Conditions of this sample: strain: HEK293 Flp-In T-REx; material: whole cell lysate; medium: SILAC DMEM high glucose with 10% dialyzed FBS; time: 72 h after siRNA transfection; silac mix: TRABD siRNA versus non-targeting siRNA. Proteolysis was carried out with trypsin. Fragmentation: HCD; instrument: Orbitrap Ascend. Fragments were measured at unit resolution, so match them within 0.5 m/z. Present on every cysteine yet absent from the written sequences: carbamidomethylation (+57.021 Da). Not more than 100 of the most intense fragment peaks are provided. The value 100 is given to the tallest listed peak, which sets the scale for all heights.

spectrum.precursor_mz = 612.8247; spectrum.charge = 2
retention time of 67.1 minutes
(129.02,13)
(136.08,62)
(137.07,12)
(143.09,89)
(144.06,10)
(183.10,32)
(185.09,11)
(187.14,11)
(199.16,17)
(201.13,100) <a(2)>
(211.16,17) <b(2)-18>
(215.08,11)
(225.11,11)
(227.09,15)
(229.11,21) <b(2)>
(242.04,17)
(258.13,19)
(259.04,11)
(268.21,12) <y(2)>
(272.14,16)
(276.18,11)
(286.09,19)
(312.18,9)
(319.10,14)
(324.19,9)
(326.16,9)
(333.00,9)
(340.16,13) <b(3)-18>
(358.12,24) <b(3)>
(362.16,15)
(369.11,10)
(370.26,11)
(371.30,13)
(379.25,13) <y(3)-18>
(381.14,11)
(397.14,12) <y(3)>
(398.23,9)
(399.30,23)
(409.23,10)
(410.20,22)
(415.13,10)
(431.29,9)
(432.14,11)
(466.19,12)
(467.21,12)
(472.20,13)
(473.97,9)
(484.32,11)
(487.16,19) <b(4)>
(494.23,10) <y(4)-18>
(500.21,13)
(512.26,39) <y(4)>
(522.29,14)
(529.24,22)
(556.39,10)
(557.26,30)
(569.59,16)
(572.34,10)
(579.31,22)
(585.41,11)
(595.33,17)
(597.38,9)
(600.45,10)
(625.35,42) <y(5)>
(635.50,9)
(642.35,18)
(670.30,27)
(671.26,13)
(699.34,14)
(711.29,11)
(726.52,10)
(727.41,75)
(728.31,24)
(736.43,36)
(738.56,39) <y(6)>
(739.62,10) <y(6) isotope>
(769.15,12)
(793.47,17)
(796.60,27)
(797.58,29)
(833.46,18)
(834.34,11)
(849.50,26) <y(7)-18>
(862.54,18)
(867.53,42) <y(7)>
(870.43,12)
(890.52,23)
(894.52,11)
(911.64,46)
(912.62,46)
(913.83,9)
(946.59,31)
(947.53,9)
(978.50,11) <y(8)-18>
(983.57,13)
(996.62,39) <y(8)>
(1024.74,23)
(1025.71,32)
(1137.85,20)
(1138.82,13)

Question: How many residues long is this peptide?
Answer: The peptide is 10 residues long.

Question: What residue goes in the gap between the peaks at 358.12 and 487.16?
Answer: gap=129.04; residue=glutamate (E); residue mass=129.04

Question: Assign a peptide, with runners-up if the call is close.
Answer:
* DIEEIIDELK(+8.01)	99%

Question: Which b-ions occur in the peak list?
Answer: b2, b3 and b4.